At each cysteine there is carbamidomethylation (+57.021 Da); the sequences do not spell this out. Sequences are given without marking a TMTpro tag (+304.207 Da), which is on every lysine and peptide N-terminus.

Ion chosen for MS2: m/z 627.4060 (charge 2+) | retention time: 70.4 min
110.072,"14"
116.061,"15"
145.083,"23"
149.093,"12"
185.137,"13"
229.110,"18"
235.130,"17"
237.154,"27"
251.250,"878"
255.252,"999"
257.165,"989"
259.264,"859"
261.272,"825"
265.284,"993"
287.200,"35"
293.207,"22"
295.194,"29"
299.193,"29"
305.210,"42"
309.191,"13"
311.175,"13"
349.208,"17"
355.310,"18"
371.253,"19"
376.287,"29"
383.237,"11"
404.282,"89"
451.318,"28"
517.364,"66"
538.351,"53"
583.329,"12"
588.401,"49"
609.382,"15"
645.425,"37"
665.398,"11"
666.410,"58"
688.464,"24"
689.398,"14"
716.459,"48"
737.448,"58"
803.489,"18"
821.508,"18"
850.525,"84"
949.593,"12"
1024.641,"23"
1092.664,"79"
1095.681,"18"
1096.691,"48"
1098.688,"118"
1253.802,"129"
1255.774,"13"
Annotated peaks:
mz,ion
376.287,a_1+
404.282,b_1+
451.318,y_1+
517.364,b_2+
538.351,y_2+
588.401,b_3+
609.382,y_3+
645.425,b_4+
666.410,y_4+
688.464,a_5+
716.459,b_5+
737.448,y_5+
803.489,b_6+
850.525,y_6+
1253.802,p+
Proposed sequence: VIAGASK
Certainty: strong
Mods: only the fixed ones | Molecular formula: C44[13C]14H102N10[15N]4O15 | Precursor mass error: -2.0 ppm | Share of listed intensity explained: 11% | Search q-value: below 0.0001 | From protein: Thyroid hormone receptor-associated protein 3 (Thrap3, A0A8C2LF43) | Location: 453-459 | Neutral mass: 1252.797 Da | Order not fixed by the main ion series: none

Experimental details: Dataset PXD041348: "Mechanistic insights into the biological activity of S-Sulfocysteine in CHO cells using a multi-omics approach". This one is from Cricetulus griseus. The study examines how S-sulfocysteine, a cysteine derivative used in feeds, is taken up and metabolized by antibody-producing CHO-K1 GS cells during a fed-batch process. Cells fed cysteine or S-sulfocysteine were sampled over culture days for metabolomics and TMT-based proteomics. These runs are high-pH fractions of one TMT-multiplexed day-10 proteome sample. Conditions of this sample: run type: fraction series; strain: CHO-K1 GS; material: cells; extract: tryptic peptides, high pH reversed-phase fraction; fraction: fraction 4. Digestion enzyme: trypsin. The instrument was timsTOF Pro.